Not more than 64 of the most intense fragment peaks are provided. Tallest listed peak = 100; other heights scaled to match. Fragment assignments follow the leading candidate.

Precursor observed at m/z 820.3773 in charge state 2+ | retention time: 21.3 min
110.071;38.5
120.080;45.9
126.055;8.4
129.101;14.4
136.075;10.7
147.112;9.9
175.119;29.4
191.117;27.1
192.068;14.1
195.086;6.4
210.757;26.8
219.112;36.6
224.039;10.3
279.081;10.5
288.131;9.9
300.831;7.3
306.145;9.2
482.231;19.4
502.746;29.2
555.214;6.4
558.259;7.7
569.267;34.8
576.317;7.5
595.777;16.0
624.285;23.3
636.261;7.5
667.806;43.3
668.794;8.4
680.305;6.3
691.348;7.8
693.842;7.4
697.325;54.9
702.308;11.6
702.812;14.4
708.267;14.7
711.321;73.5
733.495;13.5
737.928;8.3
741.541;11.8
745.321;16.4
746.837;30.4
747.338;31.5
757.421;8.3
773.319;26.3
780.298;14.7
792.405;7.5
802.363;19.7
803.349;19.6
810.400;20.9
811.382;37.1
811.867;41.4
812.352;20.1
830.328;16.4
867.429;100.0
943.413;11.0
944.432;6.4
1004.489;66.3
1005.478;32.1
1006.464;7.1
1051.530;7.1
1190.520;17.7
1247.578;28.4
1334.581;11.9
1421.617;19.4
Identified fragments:
| m/z | ion |
|---|---|
| 175.119 | y1 |
| 482.231 | y4 |
| 569.267 | y5 |
| 697.325 | y6 |
| 810.400 | y7 |
| 867.429 | y8 |
| 1004.489 | y9 |
| 502.746 | y9(2+) |
| 595.777 | y11(2+) |
| 1247.578 | y12 |
| 624.285 | y12(2+) |
| 667.806 | y13(2+) |
| 1421.617 | y14 |
| 711.321 | y14(2+) |
| 746.837 | y15(2+) |
| 219.112 | b2 |
| 306.145 | b3 |
| 636.261 | b7 |
| 773.319 | b8 |
| 830.328 | b9 |
| 943.413 | b10 |
| 680.305 | y6-NH3 |
| 792.405 | y7-H2O |
| 558.259 | y10-H2O(2+) |
| 702.308 | y14-H2O(2+) |
| 702.812 | y14-NH3(2+) |
| 288.131 | b3-H2O |
| 191.117 | a2 |
| 745.321 | a8 |
| 811.382 | p-H2O(2+) |
| 811.867 | p-NH3(2+) |
| 195.086 | internal-HG |
| 110.071 | imm. H |
| 120.080 | imm. F |
| 136.075 | imm. Y |
| 747.338 | y15(2+) 13C |
Possible peptides:
  FASSGGEHGIQSGSYR, 0.99
Molecular formula: C69H102N22O25
Calculated mass: 1638.7386 Da
Mass error: +0.9 ppm
Matched intensity: 74%
Backbone bonds with an ion: 12 of 15
Residues whose order the peaks leave open: G6-E7, G13-Y15

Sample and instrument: enzyme=trypsin. The mass spectrometer was Q Exactive HF.